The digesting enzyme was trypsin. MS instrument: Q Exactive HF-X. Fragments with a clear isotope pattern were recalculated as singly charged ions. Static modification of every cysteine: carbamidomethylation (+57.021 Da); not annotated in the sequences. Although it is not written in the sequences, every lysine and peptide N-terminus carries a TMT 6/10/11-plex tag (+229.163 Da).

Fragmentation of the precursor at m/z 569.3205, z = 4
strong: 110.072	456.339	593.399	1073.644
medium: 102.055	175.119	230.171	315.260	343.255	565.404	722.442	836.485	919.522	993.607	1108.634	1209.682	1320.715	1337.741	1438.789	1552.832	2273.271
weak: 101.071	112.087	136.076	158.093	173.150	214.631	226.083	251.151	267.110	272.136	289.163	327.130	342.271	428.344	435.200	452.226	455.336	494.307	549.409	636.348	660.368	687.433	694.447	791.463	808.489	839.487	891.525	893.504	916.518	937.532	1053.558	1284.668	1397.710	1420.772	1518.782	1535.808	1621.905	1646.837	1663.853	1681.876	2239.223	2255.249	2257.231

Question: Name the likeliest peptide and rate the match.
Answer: ILHENTQTDKALYNR - firm

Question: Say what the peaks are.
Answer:
- 101.071: imm(Q)
- 102.055: imm(E)
- 110.072: imm(H)
- 112.087: imm(R-NH3)
- 136.076: imm(Y)
- 158.093: y1-NH3
- 175.119: y1
- 230.171: whole tag
- 251.151: internal-LH
- 267.110: internal-HE
- 272.136: y2-NH3
- 289.163: y2
- 315.260: a1
- 343.255: b1
- 428.344: a2
- 435.200: y3-NH3
- 452.226: y3
- 456.339: b2
- 565.404: a3
- 593.399: b3
- 636.348: y5
- 660.368: y9-H2O++
- 694.447: a4
- 722.442: b4
- 808.489: a5
- 836.485: b5
- 919.522: b6-H2O
- 937.532: b6
- 993.607: y6
- 1108.634: y7
- 1209.682: y8
- 1320.715: y9-NH3
- 1337.741: y9
- 1420.772: y10-H2O
- 1438.789: y10
- 1535.808: y11-NH3
- 1552.832: y11
- 1621.905: b10-NH3
- 1663.853: y12-H2O
- 1681.876: y12

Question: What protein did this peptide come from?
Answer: Monofunctional C1-tetrahydrofolate synthase, mitochondrial (MTHFD1L, Q6UB35), residues 507 to 521.

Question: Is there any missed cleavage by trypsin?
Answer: 1, located after K10.

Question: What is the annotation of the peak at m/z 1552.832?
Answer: The signal at m/z 1552.832 corresponds to y11, namely the last 11 residues (NTQTDKALYNR), charge 1+.